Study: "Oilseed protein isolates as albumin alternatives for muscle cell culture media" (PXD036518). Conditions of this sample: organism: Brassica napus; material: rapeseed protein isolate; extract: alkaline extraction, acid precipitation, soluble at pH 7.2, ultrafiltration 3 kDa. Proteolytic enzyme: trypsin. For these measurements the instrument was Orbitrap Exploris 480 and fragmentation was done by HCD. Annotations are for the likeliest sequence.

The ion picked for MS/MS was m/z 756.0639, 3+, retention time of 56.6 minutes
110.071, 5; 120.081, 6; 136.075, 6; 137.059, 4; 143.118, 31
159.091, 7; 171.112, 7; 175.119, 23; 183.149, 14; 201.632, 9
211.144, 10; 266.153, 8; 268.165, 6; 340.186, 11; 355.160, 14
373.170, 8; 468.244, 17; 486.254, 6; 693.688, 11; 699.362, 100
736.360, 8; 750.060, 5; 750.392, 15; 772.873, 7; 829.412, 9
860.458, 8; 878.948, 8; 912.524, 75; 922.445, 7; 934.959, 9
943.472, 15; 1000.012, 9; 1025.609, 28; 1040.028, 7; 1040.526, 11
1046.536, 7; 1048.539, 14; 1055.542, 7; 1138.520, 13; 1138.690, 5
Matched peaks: none made
Assignment: no peptide assigned
Neutral mass: 2265.170 Da